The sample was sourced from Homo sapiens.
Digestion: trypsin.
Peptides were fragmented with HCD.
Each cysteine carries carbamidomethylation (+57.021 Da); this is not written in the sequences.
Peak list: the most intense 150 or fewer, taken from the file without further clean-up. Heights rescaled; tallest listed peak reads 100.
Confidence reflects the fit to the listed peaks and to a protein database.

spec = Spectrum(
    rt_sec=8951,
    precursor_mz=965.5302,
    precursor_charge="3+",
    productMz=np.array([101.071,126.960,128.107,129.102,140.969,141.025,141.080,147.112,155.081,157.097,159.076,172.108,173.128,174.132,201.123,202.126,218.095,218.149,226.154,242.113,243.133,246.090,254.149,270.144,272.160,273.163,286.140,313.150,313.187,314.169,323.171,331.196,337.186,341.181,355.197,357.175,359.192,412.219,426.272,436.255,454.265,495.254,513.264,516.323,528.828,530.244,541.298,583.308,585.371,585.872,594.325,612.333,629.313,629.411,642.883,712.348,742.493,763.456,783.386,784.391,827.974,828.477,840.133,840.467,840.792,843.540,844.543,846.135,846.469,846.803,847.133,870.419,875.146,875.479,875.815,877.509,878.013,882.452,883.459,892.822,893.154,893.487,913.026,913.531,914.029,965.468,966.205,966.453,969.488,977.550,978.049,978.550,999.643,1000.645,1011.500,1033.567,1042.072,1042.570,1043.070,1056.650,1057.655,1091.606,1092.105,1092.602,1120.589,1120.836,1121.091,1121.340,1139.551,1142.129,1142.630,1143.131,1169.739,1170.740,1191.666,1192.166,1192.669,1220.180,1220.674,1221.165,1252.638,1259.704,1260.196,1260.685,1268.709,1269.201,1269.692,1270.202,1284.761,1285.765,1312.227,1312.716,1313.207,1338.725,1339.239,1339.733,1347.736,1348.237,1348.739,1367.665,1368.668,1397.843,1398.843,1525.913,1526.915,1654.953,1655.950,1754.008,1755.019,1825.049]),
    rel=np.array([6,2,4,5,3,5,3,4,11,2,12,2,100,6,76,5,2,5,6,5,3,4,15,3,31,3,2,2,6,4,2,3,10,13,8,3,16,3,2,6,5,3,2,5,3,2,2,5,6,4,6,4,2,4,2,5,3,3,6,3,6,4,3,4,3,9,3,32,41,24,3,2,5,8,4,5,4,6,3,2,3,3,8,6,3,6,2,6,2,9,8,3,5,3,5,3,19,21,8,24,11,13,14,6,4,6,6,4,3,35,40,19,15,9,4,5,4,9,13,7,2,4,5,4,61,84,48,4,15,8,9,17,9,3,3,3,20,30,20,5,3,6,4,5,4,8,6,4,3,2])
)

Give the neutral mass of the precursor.
Result 2893.569 Da; calc: (m/z − 1.00728) × 3.

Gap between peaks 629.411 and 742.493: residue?
The peaks are 113.082 apart, matching leucine or isoleucine (L/I) with residue mass 113.084.

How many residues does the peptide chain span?
A total of 29 residues.

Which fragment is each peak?
173.13 [a2], 1269.20 [y25++ isotope], 201.12 [b2], 1268.71 [y25++], 1269.69 [y25++ 2nd isotope], 1142.63 [y22++ isotope], 1142.13 [y22++], 272.16 [b3], 1348.24 [y27++ isotope], 1056.65 [y11], 1042.57 [y20++ isotope], 1347.74 [y27++], 1348.74 [y27++ 2nd isotope], 1042.07 [y20++], 1143.13 [y22++ 2nd isotope], 359.19 [b4], 254.15 [b3-H2O], 1284.76 [y13], 1169.74 [y12], 1092.11 [y21++ isotope], 341.18 [b4-H2O], 1091.61 [y21++], 1220.67 [y24++ isotope], 159.08 [AS internal], 155.08 [PG internal], 1057.66 [y11 isotope], 1220.18 [y24++], 977.55 [y19++], 1312.23 [y26++], 843.54 [y8], 1170.74 [y12 isotope], 1043.07 [y20++ 2nd isotope], 913.03 [y18++], 1285.77 [y13 isotope], 978.05 [y19++ isotope], 355.20 [VASP internal], 875.48 [y26+++ isotope], 1654.95 [y16], 101.07 [imm(Q)], 1655.95 [y16 isotope], 585.37 [y12++], 827.97 [y16++], 913.53 [y18++ isotope], 1397.84 [y14], 174.13 [a2 isotope], 594.33 [b7-H2O], 1092.60 [y21++ 2nd isotope], 454.27 [PGVTV internal], 202.13 [b2 isotope], 129.10 [y1-H2O], 1525.91 [y15], 242.11 [SPG internal], 583.31 [PGVTVE internal], 1260.20 [y25-H2O++ isotope], 1192.17 [y23++ isotope], 218.15 [y2], 877.51 [y17++], 875.15 [y26+++], 516.32 [y5], 1526.92 [y15 isotope], 612.33 [b7], 1270.20 [y25++ 3rd isotope], 878.01 [y17++ isotope], 1398.84 [y14 isotope], 1191.67 [y23++], 629.41 [y6], 1192.67 [y23++ 2nd isotope], 585.87 [y12++ isotope], 828.48 [y16++ isotope], 875.82 [y26+++ 2nd isotope], 1754.01 [y17], 1259.70 [y25-H2O++], 147.11 [y1], 331.20 [a4], 273.16 [b3 isotope], 495.25 [b6-H2O], 844.54 [y8 isotope], 742.49 [y7], 978.55 [y19++ 2nd isotope], 1033.57 [y20-NH3++], 914.03 [y18++ 2nd isotope], 528.83 [y11++], 357.18 [VEQ internal], 1755.02 [y17 isotope], 1338.73 [y27-H2O++], 763.46 [y15++], 1825.05 [y18], 642.88 [y13++], 286.14 [DIG internal], 513.26 [b6], 313.15 [ASPG internal], 157.10 [GV internal]

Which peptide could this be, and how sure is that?
TVASPGVTVEEAVEQIDIGGVTLLRAAAK (prob. 0.99)